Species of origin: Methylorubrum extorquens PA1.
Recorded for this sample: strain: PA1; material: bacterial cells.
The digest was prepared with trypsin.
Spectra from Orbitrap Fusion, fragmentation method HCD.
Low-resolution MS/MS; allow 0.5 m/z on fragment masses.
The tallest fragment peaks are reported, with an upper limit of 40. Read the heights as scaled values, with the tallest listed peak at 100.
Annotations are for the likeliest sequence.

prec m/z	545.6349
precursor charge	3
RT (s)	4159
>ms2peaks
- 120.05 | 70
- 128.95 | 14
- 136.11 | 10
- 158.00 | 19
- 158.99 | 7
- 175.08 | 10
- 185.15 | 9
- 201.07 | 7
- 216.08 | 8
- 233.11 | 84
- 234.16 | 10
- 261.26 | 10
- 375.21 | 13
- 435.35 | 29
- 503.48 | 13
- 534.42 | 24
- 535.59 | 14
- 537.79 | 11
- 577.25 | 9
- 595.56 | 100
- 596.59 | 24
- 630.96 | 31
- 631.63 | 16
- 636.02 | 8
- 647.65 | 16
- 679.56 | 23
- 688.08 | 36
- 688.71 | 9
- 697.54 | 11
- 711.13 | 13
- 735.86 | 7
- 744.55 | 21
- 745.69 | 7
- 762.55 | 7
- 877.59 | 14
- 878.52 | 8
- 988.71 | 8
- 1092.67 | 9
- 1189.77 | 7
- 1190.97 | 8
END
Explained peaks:
595.56  y10^2
233.11  a2
120.05  imm. F
688.08  y12^2
630.96  y11^2
435.35  y3
534.42  y4
744.55  y13^2 or y6-18
647.65  y5
877.59  y7
503.48  y8^2
375.21  b3
261.26  b2
175.08  y1
1092.67  y9
878.52  y7 13C
1189.77  y10
762.55  y6
Best hit: FLNAPSKDDIVFLR
Posterior probability: 99%
Elemental formula: C76H119N19O21; Monoisotopic mass: 1633.8828 Da; Share of listed intensity explained: 67%; Precursor neutral mass: 1633.883 Da; Residues whose order the peaks leave open: F1-L2, F12-L13